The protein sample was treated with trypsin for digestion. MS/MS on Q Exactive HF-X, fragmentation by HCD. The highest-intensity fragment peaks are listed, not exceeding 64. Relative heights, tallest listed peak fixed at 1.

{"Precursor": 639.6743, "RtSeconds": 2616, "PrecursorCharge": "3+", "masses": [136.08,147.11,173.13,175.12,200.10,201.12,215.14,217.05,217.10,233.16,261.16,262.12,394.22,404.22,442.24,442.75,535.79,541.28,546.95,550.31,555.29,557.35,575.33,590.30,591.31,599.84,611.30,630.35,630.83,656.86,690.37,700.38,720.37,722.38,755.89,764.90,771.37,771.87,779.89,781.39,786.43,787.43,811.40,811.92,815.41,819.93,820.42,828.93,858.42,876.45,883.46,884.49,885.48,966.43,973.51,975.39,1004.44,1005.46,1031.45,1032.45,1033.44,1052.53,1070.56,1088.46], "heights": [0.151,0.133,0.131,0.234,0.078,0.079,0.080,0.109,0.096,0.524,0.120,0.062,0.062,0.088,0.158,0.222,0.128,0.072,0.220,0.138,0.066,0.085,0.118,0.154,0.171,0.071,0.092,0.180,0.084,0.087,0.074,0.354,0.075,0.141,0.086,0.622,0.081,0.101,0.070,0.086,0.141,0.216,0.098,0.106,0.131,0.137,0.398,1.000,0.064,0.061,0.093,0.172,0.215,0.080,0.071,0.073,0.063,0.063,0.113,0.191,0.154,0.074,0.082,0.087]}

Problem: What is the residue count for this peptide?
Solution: The peptide is 15 residues long.

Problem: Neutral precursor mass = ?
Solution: 1916.001 Da, i.e. (m/z − 1.00728) × 3.

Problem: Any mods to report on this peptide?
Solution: No modification to report.

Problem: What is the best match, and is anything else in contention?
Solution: FLQESNVLYQHNLRR
Probability: 0.99

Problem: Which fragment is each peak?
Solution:
mz,ion
136.08,imm(Y)
175.12,y1
233.16,a2
261.16,b2
550.31,y8++
599.84,y9++
656.86,y10++
700.38,y11++
755.89,y12-H2O++
764.90,y12++
819.93,y13-H2O++
820.42,y13-NH3++
828.93,y13++
885.48,y14++